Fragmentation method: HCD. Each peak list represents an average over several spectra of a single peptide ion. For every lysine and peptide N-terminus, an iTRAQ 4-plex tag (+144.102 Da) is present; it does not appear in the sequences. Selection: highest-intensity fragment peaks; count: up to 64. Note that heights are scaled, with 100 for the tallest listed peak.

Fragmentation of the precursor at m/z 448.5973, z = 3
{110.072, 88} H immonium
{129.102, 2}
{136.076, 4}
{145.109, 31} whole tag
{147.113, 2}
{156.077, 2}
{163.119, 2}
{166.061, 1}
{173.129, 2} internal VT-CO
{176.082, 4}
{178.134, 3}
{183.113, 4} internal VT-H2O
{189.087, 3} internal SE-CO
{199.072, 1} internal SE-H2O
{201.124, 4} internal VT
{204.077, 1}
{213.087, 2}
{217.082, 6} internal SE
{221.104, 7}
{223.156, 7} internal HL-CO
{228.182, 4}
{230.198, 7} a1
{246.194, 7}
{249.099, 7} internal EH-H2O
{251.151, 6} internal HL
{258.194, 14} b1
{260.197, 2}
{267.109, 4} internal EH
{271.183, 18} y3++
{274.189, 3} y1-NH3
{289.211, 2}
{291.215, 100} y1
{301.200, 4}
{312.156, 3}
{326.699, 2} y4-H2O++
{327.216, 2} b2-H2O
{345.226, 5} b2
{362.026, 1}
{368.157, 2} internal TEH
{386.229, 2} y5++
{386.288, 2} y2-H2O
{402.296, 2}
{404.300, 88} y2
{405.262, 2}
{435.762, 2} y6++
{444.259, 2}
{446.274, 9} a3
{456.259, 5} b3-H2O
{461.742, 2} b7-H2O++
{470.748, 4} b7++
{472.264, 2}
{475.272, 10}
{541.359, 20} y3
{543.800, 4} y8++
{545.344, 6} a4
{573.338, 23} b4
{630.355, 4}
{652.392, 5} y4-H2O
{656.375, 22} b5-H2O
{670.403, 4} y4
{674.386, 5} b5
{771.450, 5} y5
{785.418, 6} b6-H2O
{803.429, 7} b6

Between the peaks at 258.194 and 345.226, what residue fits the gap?
The gap is 87.032, which matches serine (S), residue mass 87.032.

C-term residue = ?
Residue: lysine (K).

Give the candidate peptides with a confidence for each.
LSEVTEHLK
P(correct): 99%

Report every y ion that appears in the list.
y1, y2, y3, y4, y5, y6 and y8.

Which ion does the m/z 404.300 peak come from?
The annotation at m/z 404.300 is y2, which stands for the last 2 residues (LK), charge 1+.